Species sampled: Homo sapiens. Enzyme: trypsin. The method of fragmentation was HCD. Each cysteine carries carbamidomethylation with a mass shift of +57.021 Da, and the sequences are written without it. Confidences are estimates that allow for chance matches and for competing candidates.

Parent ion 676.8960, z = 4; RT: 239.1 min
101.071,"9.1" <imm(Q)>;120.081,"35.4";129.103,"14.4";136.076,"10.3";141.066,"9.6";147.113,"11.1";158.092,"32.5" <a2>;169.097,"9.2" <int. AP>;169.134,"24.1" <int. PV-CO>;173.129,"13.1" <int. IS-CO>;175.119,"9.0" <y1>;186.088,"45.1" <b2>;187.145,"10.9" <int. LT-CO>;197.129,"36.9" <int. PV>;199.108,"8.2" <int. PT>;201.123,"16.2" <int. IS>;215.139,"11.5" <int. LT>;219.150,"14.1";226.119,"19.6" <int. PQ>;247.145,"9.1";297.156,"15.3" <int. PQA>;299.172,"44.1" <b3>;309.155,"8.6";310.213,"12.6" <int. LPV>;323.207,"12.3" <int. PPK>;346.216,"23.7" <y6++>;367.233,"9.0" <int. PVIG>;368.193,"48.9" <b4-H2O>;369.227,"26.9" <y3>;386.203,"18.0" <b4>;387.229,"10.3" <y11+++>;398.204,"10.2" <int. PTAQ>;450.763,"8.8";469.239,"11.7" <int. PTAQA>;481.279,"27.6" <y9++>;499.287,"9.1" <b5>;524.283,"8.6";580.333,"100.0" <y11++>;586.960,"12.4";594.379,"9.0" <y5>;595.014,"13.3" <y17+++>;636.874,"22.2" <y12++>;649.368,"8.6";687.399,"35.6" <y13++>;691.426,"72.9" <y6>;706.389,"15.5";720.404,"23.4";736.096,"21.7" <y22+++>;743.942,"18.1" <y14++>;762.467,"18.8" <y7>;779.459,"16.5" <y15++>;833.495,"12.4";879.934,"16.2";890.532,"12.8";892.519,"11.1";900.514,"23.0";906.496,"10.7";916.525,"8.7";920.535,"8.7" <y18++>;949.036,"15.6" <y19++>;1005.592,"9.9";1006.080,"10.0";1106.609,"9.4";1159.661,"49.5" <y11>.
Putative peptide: NAISLPVIGGPQALTLPTAQAPPKPPR
Confidence in the match: secure
Mods: none; Error: +4.2 ppm; Matched intensity: 75%; Protein: Cdc42 effector protein 2 (CDC42EP2, O14613); Residues: 106-132; Taxon: Homo sapiens; Precursor neutral mass: 2703.555 Da